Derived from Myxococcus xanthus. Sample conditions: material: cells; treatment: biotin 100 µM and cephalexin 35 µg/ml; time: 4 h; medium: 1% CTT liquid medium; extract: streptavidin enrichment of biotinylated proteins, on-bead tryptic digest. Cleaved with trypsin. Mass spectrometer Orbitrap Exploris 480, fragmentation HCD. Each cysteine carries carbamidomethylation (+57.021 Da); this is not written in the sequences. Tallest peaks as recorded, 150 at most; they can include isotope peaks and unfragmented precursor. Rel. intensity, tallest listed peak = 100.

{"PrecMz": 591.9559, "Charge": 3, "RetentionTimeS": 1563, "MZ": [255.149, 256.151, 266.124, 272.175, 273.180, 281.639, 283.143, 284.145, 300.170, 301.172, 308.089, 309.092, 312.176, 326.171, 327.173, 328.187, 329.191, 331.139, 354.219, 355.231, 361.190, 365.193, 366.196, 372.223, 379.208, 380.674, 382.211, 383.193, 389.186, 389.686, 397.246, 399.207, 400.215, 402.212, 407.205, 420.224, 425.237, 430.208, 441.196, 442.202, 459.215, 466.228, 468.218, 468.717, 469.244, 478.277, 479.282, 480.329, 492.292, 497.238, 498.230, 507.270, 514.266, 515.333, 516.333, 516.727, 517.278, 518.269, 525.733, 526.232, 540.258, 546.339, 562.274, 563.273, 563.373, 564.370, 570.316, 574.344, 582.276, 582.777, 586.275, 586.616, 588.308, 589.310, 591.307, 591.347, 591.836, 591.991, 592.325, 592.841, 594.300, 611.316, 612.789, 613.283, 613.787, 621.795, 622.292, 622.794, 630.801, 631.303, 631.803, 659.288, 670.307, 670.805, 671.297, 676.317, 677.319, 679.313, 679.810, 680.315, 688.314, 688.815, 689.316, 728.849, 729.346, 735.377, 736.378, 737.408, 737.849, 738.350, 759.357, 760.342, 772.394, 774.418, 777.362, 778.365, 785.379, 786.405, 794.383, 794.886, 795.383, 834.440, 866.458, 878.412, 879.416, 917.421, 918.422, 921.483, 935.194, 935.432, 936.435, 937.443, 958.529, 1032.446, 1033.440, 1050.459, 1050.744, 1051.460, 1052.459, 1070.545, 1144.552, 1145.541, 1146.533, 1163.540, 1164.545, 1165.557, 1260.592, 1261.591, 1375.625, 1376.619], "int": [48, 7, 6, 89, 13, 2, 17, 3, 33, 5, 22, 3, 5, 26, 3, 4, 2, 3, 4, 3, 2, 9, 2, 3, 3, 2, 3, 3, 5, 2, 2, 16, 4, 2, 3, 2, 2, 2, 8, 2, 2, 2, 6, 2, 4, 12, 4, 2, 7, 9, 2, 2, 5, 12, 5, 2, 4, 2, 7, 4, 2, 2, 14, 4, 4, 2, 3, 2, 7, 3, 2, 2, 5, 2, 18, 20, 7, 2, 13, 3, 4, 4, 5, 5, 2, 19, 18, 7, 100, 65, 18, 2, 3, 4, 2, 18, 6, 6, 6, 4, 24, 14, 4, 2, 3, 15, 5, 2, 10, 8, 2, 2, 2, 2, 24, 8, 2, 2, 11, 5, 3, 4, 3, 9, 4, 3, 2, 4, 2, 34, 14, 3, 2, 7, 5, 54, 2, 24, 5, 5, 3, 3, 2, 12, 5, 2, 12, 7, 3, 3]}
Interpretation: WLVDPLDGTTNYSHR
Confidence: 99%
Elemental formula: C79H116N22O25; Monoisotopic mass: 1772.8482 Da; Precursor error: -1.3 ppm; Cleavages seen: 13 of 14; Neutral mass: 1772.846 Da; Order not fixed by the main ion series: H14-R15
Annotation: 312.18 y2, 399.21 y3, 562.27 y4, 281.64 y4(2+), 676.32 y5, 777.36 y6, 389.19 y6(2+), 878.41 y7, 935.43 y8, 468.22 y8(2+), 1050.46 y9, 525.73 y9(2+), 1163.54 y10, 582.28 y10(2+), 1260.59 y11, 630.80 y11(2+), 1375.63 y12, 688.31 y12(2+), 737.85 y13(2+), 794.38 y14(2+), 300.17 b2, 514.27 b4, 611.32 b5, 659.29 y5-NH3, 759.36 y6-H2O, 760.34 y6-NH3, 380.67 y6-NH3(2+), 917.42 y8-H2O, 459.22 y8-H2O(2+), 1032.45 y9-H2O, 516.73 y9-H2O(2+), 1145.54 y10-H2O, 621.80 y11-H2O(2+), 679.31 y12-H2O(2+), 728.85 y13-H2O(2+), 729.35 y13-NH3(2+), 785.38 y14-H2O(2+), 272.18 a2, 586.28 p-NH3(3+), 326.17 DPL internal, 328.19 LVD internal, 383.19 PLDG internal, 425.24 LVDP internal, 441.20 DPLD internal, 273.18 a2 iso1, 301.17 b2 iso1, 327.17 DPL internal iso1, 389.69 y6(2+) iso1, 442.20 DPLD internal iso1, 468.72 y8(2+) iso1, 526.23 y9(2+) iso1, 563.27 y4 iso1, 582.78 y10(2+) iso1, 622.29 y11-H2O(2+) iso1, 622.79 y11-H2O(2+) iso2, 631.30 y11(2+) iso1, 631.80 y11(2+) iso2, 677.32 y5 iso1, 679.81 y12-H2O(2+) iso1, 680.32 y12-H2O(2+) iso2, 688.82 y12(2+) iso1, 689.32 y12(2+) iso2, 738.35 y13(2+) iso1, 778.37 y6 iso1, 794.89 y14(2+) iso1, 795.38 y14(2+) iso2, 879.42 y7 iso1, 918.42 y8-H2O iso1, 936.44 y8 iso1, 937.44 y8 iso2, 1051.46 y9 iso1, 1052.46 y9 iso2, 1164.55 y10 iso1, 1165.56 y10 iso2, 1261.59 y11 iso1, 1376.62 y12 iso1